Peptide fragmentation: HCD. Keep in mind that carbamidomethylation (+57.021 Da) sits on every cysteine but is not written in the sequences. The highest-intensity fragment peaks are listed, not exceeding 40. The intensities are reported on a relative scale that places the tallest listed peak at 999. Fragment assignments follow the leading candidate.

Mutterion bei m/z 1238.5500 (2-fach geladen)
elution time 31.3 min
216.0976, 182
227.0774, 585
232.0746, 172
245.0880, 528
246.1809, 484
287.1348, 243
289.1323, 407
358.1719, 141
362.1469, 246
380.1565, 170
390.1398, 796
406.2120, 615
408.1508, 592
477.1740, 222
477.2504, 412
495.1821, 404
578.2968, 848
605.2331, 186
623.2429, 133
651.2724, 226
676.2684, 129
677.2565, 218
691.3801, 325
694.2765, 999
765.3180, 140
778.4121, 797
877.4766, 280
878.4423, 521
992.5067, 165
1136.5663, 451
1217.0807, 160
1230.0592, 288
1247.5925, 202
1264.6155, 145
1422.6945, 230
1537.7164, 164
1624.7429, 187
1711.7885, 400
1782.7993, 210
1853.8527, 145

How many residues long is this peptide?
Length: 25 residues.

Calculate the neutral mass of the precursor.
With 1.00728 as the proton mass, (m/z − 1.00728) × 2 = 2475.085 Da.

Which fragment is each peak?
246.1809 y2 +KV; 406.2120 y3 +C; 477.2504 y4 +A; 578.2968 y5 +T; 691.3801 y6 +L; 778.4121 y7 +S; 877.4766 y8 +V; 992.5067 y9 +D; 1136.5663 y11 +GS; 1264.6155 y12 +Q; 1422.6945 y14 +SA; 1537.7164 y15 +D; 1624.7429 y16 +S; 1711.7885 y17 +S; 1782.7993 y18 +A; 1853.8527 y19 +A; 245.0880 b3 +[Carbamyl]-GGS; 408.1508 b4 +Y; 495.1821 b5 +S; 623.2429 b6 +Q; 694.2765 b7 +A; 765.3180 b8 +A; 1247.5925 y12-NH3; 227.0774 b3-H2O; 390.1398 b4-H2O; 477.1740 b5-H2O; 605.2331 b6-H2O; 676.2684 b7-H2O; 677.2565 b7-NH3; 380.1565 a4; 216.0976 SQ internal; 232.0746 AC internal; 287.1348 SQA internal; 289.1323 CK internal; 358.1719 SQAA internal

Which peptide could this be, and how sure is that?
[Carbamyl]-GGSYSQAASSDSAQGSDVSLTACKV
Certainty: confident